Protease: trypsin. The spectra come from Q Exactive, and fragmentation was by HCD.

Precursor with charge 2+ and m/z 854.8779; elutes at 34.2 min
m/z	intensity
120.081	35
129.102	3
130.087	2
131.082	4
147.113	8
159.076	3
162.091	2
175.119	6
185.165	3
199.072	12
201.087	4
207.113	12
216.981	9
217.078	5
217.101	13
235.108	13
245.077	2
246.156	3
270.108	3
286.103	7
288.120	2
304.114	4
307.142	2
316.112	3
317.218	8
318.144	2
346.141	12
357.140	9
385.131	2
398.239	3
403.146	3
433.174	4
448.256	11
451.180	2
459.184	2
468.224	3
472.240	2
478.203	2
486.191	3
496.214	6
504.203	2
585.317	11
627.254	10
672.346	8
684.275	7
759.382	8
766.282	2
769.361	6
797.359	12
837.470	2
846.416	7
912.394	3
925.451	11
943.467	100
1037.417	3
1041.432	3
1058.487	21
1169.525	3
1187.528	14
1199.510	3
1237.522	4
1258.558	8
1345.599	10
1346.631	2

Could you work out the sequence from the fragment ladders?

The precursor at m/z 854.8779 with charge 2+ has a neutral mass of 1707.741 Da.

y series (read from the C-terminus; start 19.018, water plus a proton):
y1 147.113: +128.095 = K
y3 317.218: +170.105 = perhaps A + V, or G + L/I (order unknown)
y4 448.256: +131.038 = M
y5 585.317: +137.061 = H
y6 672.346: +87.029 = S
y7 759.382: +87.036 = S
y8 846.416: +87.034 = S
y9 943.467: +97.051 = P
y10 1058.487: +115.020 = D
y11 1187.528: +129.041 = E
y12 1258.558: +71.030 = A
y13 1345.599: +87.041 = S
Delta (MH+ - last y): 363.15 = a gap that this step does not resolve

Starting from a proton (1.007), the b series reads from the N-terminus:
b2 235.108: +234.101 = perhaps A + Y, or F + S, or H + P (order unknown)
b4 451.180: +216.072 = perhaps D + T, or E + S (order unknown)
b 766.282: +315.102 = perhaps E + W (order unknown)
b 1037.417: +271.135 = perhaps D + R (order unknown)

b 235.108 plus y 1345.599 differs from the neutral mass plus two protons by 129.05 = tentatively E

What the steps support is {234.101}{129.05}SAEDPSSSHM{170.105}K; they leave the rest open.

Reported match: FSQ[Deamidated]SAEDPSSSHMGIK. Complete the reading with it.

234.101 Da is FS, whose residues add up to 234.100.
129.05 Da is Q[Deamidated], whose residues add up to 129.043.
170.105 Da is GI, whose residues add up to 170.106.
Total: 1707.741 Da calculated, 1707.741 Da from the precursor.

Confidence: 0.99
Interpreted peaks:
ion	m/z
y1	147.113
y3	317.218
y4	448.256
y5	585.317
y6	672.346
y7	759.382
y8	846.416
y9	943.467
y9²⁺	472.240
y10	1058.487
y11	1187.528
y12	1258.558
y13	1345.599
b2	235.108
b4	451.180
b7	766.282
b10	1037.417
y1-H2O	129.102
y1-NH3	130.087
y9-H2O	925.451
y11-H2O	1169.525
b2-H2O	217.101
b3-H2O	346.141
b4-H2O	433.174
b5-H2O	504.203
a2	207.113
SA-CO internal	131.082
SA internal	159.076
AE internal	201.087
ED internal	245.077
Q[Deamidated]SA-H2O internal	270.108
SQ[Deamidated]S-H2O internal	286.103
Q[Deamidated]SA internal	288.120
SQ[Deamidated]S internal	304.114
AED internal	316.112
SAED internal	403.146
PSSSH internal	496.214
PSSSHM internal	627.254
Imm-F	120.081